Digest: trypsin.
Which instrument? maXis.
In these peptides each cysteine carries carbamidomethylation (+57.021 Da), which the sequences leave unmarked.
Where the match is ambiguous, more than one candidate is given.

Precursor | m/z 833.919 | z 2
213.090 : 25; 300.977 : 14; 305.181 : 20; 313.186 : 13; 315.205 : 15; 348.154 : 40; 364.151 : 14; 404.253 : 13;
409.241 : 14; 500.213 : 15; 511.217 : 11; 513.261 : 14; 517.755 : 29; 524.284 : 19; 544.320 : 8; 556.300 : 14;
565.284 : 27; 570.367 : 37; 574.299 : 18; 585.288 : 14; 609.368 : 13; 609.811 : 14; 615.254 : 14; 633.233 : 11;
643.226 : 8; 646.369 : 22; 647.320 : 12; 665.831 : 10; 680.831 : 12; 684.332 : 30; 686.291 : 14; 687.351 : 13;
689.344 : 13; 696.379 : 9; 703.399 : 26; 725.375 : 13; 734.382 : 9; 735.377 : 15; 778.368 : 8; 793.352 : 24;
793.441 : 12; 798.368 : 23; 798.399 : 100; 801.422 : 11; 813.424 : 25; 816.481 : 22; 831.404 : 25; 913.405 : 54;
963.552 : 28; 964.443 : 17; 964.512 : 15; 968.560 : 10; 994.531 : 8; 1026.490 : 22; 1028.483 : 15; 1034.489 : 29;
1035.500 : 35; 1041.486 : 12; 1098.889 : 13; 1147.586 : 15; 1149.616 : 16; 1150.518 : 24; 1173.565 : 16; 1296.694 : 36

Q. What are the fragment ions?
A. 305.181 = y3 | 404.253 = y4 | 646.369 = y6 | 703.399 = y7 | 816.481 = y8 | 963.552 = y9 | 1149.616 = y11 | 1296.694 = y12 | 798.399 = y15(2+) | 964.443 = b9 | 1150.518 = b11 | 500.213 = b5-H2O | 686.291 = b7-H2O

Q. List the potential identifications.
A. APN[+0.9840]SFGEFLGELVSAK
Probability: 0.95
Close rivals: none found